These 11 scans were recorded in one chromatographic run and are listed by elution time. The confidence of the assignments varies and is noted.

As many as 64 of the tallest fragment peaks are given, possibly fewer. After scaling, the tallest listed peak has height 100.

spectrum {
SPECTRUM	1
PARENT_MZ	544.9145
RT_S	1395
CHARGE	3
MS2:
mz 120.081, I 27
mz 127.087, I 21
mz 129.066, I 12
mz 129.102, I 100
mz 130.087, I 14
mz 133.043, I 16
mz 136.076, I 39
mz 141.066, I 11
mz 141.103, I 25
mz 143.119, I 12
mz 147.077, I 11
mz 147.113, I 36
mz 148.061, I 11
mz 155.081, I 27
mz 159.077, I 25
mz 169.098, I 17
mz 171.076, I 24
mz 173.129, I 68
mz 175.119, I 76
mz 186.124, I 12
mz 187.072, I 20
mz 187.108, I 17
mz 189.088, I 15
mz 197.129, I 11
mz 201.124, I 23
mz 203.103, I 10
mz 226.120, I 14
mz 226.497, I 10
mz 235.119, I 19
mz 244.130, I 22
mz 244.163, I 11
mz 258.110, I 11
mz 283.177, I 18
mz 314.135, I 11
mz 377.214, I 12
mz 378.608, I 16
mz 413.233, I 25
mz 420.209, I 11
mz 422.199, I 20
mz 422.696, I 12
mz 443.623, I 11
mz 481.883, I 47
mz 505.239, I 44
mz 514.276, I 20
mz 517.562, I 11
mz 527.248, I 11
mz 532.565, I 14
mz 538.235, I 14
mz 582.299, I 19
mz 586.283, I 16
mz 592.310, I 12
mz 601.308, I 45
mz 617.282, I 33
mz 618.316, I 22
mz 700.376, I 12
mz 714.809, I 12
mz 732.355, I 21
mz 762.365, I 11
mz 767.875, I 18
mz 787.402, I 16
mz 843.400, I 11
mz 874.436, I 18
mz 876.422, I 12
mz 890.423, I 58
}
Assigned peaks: 120.081 (imm(F)), 133.043 (imm(C(cam))), 175.119 (y1), 235.119 (b2), 377.214 (y3), 514.276 (y4), 601.308 (y5), 700.376 (y6), 787.402 (y7), 874.436 (y8)
Suggested sequence: HPDTFC[+57.0215]SSVSHTTR picked at isotope +1
Conf.: 0.99

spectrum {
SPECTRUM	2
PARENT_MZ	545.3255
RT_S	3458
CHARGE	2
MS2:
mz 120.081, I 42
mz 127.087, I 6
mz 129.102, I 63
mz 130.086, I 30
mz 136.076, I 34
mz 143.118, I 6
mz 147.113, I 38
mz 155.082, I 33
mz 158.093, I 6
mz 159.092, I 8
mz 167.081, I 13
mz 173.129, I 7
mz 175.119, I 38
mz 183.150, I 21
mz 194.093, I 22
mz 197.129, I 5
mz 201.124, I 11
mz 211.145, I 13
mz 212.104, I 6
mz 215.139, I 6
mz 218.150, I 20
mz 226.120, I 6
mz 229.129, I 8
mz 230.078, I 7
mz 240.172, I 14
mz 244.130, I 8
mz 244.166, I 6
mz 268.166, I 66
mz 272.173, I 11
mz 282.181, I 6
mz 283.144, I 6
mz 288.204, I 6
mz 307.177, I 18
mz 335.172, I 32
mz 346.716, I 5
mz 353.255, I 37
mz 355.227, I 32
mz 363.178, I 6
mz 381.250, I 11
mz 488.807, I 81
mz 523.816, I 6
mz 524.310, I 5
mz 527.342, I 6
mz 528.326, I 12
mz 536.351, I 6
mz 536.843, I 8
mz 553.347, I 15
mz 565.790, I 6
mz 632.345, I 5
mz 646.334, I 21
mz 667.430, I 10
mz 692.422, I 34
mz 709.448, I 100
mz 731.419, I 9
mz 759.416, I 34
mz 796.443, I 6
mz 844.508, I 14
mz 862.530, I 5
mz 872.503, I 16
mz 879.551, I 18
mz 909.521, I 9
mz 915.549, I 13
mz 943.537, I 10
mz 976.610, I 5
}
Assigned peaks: 129.102 (y1-H2O), 130.086 (y1-NH3), 136.076 (imm(Y)), 147.113 (y1), 201.124 (y2-NH3), 218.150 (y2), 363.178 (b2), 646.334 (b5), 731.419 (a6), 759.416 (b6), 844.508 (a7), 872.503 (b7), 915.549 (a8), 943.537 (b8)
Suggested sequence: [+43.0058]-YRPSVLLAK
Conf.: 0.60

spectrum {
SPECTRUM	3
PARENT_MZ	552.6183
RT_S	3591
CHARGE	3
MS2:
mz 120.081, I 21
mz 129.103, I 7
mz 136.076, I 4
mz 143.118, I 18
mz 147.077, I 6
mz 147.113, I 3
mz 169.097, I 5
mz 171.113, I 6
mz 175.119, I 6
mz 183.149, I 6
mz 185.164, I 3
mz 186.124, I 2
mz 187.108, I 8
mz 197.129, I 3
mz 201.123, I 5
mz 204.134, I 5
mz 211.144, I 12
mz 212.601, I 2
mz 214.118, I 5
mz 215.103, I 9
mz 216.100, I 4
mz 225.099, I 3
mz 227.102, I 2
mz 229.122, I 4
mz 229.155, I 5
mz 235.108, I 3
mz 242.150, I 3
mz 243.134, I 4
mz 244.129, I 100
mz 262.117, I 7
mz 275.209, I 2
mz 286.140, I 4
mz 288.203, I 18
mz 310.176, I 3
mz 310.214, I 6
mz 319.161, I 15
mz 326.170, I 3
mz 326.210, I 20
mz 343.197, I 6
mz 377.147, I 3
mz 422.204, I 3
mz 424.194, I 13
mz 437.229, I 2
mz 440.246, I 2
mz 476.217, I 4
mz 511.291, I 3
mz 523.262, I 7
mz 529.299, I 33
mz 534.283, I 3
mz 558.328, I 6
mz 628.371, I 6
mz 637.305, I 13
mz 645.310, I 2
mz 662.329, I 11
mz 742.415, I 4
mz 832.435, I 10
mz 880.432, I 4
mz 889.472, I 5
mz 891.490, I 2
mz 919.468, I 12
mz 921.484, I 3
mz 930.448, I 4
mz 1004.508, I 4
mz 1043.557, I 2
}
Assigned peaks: 175.119 (y1), 212.601 (b4++), 225.099 (b2), 244.129 (VSG internal), 288.203 (y2), 319.161 (b6++), 424.194 (b4), 523.262 (b5), 637.305 (b6), 662.329 (y5), 832.435 (y7), 880.432 (b9), 919.468 (y8)
Suggested sequence: HSAQVNVSGIQMDLR picked at isotope +1
Conf.: 0.99

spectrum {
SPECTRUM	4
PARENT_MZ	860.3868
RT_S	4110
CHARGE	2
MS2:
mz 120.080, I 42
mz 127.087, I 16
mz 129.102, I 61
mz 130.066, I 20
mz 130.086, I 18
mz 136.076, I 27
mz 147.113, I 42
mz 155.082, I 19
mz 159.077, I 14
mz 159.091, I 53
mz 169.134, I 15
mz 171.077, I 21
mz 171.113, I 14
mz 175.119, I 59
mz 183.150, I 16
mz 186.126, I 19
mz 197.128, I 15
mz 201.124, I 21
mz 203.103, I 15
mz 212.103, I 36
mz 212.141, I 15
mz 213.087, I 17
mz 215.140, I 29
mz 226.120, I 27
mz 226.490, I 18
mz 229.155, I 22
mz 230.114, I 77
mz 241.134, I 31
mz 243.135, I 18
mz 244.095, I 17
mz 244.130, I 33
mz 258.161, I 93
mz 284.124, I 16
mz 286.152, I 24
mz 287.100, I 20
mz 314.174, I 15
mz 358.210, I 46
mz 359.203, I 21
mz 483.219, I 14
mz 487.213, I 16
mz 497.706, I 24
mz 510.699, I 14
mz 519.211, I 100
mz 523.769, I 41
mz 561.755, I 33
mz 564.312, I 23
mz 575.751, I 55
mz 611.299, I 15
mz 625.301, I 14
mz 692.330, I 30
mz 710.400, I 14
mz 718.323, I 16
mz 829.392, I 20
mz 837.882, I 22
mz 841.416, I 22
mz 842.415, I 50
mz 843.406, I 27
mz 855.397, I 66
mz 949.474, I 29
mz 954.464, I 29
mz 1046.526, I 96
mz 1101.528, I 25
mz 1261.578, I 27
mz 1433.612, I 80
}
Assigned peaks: 120.080 (imm(F)), 136.076 (imm(Y)), 159.091 (imm(W)), 175.119 (y1), 258.161 (a2), 286.152 (b2), 692.330 (y6), 855.397 (y7), 954.464 (y8), 1101.528 (y9), 1261.578 (y10), 1433.612 (y12)
Suggested sequence: WVGDC[+57.0215]FVYTNSTNR picked at isotope +1
Conf.: 0.99

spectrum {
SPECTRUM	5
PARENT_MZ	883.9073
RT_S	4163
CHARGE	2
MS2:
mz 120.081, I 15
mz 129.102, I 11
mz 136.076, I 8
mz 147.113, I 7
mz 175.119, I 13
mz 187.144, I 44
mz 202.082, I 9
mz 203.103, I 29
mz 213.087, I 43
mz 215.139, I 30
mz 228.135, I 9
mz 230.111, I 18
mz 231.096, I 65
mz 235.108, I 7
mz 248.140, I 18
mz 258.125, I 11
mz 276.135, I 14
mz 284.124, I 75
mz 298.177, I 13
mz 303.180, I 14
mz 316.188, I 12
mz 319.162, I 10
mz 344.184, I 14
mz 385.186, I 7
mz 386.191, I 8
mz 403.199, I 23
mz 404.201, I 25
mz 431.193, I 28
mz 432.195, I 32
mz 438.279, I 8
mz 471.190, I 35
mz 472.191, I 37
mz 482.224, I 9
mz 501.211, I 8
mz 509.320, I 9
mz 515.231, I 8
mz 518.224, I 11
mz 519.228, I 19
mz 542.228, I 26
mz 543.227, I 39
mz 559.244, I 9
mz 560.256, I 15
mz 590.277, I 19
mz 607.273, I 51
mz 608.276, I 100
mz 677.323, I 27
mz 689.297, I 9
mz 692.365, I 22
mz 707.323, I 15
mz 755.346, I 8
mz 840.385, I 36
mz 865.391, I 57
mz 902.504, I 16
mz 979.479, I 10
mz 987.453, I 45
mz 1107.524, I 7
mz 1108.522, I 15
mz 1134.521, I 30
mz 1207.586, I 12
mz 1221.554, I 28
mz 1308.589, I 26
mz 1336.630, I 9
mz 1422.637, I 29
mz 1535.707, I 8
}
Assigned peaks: 120.081 (imm(F)), 136.076 (imm(Y)), 175.119 (y1), 203.103 (a2), 213.087 (b2-H2O), 231.096 (b2), 303.180 (y2), 316.188 (a3), 344.184 (b3), 559.244 (y9-NH3++), 677.323 (y6), 840.385 (y7), 987.453 (y8), 1134.521 (y9), 1221.554 (y10), 1308.589 (y11), 1422.637 (y12), 1535.707 (y13)
Suggested sequence: TEINSSFFYSSAEQR picked at isotope +1
Conf.: 0.99

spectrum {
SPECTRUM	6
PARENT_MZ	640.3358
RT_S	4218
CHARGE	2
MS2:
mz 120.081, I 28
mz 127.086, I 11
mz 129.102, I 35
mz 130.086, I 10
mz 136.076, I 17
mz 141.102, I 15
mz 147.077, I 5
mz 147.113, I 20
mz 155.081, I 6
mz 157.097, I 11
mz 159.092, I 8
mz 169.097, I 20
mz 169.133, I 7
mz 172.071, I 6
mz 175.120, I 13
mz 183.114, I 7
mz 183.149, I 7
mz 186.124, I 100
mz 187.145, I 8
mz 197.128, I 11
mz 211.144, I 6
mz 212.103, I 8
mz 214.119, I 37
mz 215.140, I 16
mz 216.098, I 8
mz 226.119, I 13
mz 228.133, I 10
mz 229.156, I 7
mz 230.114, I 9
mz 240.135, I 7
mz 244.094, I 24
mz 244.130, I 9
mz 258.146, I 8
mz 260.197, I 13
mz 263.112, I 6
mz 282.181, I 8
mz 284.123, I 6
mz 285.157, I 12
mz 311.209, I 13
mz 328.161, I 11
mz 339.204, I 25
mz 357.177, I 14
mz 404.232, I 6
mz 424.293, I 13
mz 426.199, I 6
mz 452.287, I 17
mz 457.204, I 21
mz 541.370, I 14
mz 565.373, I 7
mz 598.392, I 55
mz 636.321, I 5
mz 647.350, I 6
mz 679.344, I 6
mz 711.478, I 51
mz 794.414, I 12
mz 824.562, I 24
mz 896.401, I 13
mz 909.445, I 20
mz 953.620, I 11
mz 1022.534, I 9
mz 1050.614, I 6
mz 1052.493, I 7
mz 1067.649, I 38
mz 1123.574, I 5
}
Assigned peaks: 120.081 (imm(F)), 129.102 (a1), 157.097 (b1), 175.120 (y1), 240.135 (b2-H2O), 258.146 (b2), 647.350 (y5), 794.414 (y6), 909.445 (y7), 1022.534 (y8), 1123.574 (y9)
Suggested sequence: [+43.0058]-LTLDFETNKR
Conf.: 0.70

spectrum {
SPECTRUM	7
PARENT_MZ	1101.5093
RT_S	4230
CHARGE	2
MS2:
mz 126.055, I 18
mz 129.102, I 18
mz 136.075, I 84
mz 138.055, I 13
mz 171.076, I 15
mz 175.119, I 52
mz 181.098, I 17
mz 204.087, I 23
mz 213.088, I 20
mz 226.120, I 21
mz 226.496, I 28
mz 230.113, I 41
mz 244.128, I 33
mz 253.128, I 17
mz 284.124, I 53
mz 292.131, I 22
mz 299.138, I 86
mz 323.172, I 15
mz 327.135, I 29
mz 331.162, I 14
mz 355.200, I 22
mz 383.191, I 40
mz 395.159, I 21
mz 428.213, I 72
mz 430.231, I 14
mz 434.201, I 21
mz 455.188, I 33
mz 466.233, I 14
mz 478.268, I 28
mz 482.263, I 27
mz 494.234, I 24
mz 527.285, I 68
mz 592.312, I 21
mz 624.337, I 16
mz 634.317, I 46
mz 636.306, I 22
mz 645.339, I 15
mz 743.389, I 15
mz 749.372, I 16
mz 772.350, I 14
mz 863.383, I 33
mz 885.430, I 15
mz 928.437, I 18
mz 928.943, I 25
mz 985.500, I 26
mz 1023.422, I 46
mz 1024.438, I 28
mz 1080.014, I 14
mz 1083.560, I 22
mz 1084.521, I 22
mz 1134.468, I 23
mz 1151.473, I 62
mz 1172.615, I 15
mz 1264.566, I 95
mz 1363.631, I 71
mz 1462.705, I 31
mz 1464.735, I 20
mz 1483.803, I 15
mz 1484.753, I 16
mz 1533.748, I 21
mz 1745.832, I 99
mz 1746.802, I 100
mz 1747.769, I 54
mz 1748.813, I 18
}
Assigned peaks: 136.075 (imm(Y)), 175.119 (y1), 213.088 (PD internal), 226.120 (QP internal), 284.124 (PDA internal), 292.131 (YQ internal), 299.138 (a2), 327.135 (b2), 383.191 (PDAV internal), 434.201 (y4), 455.188 (b3), 482.263 (PDAVV internal), 634.317 (y6), 863.383 (y9), 928.437 (y18-H2O++), 928.943 (y18-NH3++), 1023.422 (y10), 1134.468 (y11-NH3), 1151.473 (y11), 1264.566 (y12), 1363.631 (y13), 1462.705 (y14), 1533.748 (y15), 1745.832 (y17), 1748.813 (b16-H2O)
Suggested sequence: YYQPDAVVLQC[+57.0215]GGDSLSGDR picked at isotope +2
Conf.: 0.99

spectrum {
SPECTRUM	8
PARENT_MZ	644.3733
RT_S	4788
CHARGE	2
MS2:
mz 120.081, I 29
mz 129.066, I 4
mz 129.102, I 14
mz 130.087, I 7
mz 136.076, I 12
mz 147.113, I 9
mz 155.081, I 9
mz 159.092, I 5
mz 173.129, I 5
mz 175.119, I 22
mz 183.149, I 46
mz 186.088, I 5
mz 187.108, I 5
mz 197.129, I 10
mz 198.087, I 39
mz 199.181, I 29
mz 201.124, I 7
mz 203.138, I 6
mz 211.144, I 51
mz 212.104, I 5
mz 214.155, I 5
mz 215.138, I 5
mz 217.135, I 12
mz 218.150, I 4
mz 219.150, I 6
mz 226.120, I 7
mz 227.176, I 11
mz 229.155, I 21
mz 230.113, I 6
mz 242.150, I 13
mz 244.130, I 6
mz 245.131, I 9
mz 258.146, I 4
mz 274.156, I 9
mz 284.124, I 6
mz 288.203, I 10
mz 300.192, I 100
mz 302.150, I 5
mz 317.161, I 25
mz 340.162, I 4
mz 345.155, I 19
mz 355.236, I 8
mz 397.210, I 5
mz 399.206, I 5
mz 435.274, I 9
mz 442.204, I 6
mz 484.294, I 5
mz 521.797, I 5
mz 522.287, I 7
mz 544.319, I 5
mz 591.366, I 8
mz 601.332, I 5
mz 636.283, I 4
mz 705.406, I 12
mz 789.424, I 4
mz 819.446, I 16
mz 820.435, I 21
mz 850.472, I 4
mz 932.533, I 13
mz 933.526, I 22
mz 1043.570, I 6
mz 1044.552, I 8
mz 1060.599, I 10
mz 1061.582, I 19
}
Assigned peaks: 120.081 (imm(F)), 175.119 (y1), 199.181 (a2), 227.176 (b2), 288.203 (y2), 355.236 (b3), 435.274 (y3), 591.366 (y5), 705.406 (y6), 820.435 (y7), 933.526 (y8), 1044.552 (y9-NH3), 1061.582 (y9)
Suggested sequence: LLQIN[+0.9840]NGVFIR
Conf.: 0.90
Also possible: LLQINN[+0.9840]GVFIR, probability 0.05
Positional isomers that this scan does not fully resolve.

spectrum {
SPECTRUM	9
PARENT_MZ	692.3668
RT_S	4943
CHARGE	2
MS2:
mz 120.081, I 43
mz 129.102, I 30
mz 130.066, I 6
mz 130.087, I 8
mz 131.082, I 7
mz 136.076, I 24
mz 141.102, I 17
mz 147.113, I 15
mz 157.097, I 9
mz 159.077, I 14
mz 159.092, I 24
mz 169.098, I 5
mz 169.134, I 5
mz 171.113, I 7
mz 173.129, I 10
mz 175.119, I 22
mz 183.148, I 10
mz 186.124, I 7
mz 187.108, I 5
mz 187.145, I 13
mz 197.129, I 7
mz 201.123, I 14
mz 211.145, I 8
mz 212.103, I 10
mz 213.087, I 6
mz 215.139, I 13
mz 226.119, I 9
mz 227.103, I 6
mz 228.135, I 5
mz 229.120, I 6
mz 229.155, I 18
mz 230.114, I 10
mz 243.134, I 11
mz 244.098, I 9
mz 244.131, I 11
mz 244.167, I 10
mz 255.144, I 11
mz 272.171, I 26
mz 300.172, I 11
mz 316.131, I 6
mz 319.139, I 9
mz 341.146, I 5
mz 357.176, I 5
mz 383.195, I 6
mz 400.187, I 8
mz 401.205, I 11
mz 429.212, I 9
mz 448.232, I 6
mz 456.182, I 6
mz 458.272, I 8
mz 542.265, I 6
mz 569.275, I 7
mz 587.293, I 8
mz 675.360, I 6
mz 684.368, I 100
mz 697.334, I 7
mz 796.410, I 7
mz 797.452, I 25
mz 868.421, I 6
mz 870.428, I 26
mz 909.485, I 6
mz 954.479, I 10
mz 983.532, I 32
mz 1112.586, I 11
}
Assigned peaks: no assignments
Suggested sequence: unassigned

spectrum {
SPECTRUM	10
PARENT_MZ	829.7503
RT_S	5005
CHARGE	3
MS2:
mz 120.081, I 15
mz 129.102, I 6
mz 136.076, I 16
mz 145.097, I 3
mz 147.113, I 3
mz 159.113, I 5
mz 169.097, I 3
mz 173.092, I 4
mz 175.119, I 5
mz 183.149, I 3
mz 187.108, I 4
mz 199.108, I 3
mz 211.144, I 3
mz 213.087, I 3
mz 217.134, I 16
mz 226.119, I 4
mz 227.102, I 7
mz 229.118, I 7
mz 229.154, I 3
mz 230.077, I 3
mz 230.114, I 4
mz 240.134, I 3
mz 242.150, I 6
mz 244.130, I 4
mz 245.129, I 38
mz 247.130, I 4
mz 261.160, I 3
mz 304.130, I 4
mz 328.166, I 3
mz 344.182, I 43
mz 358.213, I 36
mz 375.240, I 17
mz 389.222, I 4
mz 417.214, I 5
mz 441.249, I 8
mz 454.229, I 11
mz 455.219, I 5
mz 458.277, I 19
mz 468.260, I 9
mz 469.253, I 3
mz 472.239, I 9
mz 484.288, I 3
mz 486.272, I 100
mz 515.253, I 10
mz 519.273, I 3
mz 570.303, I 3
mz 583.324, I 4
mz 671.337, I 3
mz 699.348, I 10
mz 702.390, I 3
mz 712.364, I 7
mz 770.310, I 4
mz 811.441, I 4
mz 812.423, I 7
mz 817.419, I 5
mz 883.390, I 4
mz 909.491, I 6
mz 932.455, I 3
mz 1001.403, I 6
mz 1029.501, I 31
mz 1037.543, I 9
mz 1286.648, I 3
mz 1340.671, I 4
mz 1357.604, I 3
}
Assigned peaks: 120.081 (imm(F)), 129.102 (y1-H2O), 136.076 (imm(Y)), 145.097 (a2), 147.113 (y1), 173.092 (b2), 469.253 (AFIH internal), 484.288 (y4), 515.253 (y9++), 519.273 (b9++), 570.303 (b5), 699.348 (b6), 702.390 (y6), 817.419 (y7), 909.491 (b8), 932.455 (y8), 1029.501 (y9), 1037.543 (b9), 1286.648 (y12), 1340.671 (b12-H2O)
Suggested sequence: TAFIHEPLQYGTVPDDFASHLK picked at isotope +1
Conf.: 0.99

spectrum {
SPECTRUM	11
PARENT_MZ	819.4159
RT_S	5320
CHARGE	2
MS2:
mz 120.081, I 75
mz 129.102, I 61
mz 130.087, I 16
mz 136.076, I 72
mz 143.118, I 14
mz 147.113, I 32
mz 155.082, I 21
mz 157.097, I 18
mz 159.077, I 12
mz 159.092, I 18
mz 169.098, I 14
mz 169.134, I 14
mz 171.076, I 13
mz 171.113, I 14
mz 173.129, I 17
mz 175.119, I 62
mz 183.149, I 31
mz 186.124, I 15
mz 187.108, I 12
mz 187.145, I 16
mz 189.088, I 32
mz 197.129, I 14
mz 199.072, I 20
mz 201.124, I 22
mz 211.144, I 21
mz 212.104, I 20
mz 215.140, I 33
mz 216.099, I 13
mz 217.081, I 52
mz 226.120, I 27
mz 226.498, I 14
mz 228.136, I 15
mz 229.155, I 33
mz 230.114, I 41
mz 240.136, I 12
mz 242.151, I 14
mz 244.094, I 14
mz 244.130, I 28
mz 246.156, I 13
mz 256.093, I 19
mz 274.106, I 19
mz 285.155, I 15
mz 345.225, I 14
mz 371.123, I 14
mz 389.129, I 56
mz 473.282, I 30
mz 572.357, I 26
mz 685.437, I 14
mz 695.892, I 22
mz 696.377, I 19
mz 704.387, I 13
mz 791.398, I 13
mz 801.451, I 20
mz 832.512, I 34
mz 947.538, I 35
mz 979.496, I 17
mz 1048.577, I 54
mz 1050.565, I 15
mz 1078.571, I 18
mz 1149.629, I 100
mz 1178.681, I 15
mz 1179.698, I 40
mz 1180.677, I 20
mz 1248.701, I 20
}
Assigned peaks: 120.081 (imm(F)), 143.118 (VA-CO internal), 159.077 (TG internal), 171.113 (VA internal), 173.129 (VT-CO internal), 175.119 (y1), 189.088 (a2), 199.072 (b2-H2O), 201.124 (VT internal), 217.081 (b2), 228.136 (VQ internal), 246.156 (y2), 256.093 (b3-H2O), 274.106 (b3), 345.225 (y3), 371.123 (b4-H2O), 389.129 (b4), 473.282 (y4), 572.357 (y5), 685.437 (y6), 832.512 (y7), 947.538 (y8), 1048.577 (y9), 1149.629 (y10), 1248.701 (y11)
Suggested sequence: DTGDVTTDFLVQVAR picked at isotope +1
Conf.: 0.99

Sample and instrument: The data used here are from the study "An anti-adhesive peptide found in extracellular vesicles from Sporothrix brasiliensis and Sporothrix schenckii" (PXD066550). Sample organism: Sporothrix sp. Enzyme used for proteolysis: trypsin. MS/MS on Orbitrap Exploris 480, fragmentation by HCD.